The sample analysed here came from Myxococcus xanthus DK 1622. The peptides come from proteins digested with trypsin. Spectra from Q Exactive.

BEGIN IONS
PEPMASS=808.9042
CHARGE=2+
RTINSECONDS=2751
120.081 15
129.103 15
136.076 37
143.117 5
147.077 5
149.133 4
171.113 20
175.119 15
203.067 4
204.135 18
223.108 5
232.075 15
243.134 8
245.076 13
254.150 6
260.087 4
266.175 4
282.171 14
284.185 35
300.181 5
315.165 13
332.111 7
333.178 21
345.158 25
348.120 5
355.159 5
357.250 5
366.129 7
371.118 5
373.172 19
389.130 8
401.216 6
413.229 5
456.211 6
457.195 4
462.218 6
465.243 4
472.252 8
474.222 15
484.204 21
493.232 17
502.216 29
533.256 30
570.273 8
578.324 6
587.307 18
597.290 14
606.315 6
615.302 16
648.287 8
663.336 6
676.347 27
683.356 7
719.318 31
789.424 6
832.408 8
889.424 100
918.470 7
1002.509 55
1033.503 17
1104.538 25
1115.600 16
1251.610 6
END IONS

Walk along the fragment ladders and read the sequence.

A neutral mass of 1615.794 Da follows from the precursor at m/z 808.9042 with charge 2+.

y series, reading in from the C-terminus, initial value water plus a proton (19.018):
y2 204.135: +185.117 = a gap that could be G + K
y3 333.178: +129.043 = E
y4 462.218: +129.040 = E
y5 533.256: +71.038 = A
y6 648.287: +115.031 = D
y7 719.318: +71.031 = A
y8 832.408: +113.090 = L/I
y9 889.424: +57.016 = G
y10 1002.509: +113.085 = L/I
y11 1115.600: +113.091 = L/I
MH+ exceeds the last y ion by 501.20, corresponding to an unresolved gap

b ions, from the N-terminus, starting at a proton (1.007):
b2 171.113: +170.106 = a gap that could be A + V, or G + L/I
b4 373.172: +202.059 = a gap that could be A + M, or D + S
b5 502.216: +129.044 = E
b6 615.302: +113.086 = L/I

Sequence with mass gaps: (170.106 Da)(202.059 Da)ELLGLADAEE(185.117 Da). Read L as L or I.

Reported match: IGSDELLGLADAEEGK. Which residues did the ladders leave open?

Gap 170.106 -> IG (170.106)
Gap 202.059 -> SD (202.059)
Gap 185.117 -> GK (185.116)
Whole peptide: calculated 1615.794 Da, measured 1615.794.

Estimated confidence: confident
Fragment assignments:
y9+ 889.424
y10+ 1002.509
y7+ 719.318
y5+ 533.256
b5+ 502.216
b5-H2O+ 484.204
y3+ 333.178
b2+ 171.113
b4+ 373.172
y2+ 204.135
a6+ 587.307
y11+ 1115.600
b6+ 615.302
a5+ 474.222
y1-H2O+ 129.103
b6-H2O+ 597.290
y3-H2O+ 315.165
int(DE) 245.076
int(EL) 243.134
y8+ 832.408
y6+ 648.287
int(GSDE) 389.130
int(SDE) 332.111
y4+ 462.218
a2+ 143.117
b4-H2O+ 355.159
int(GSD) 260.087
int(SD) 203.067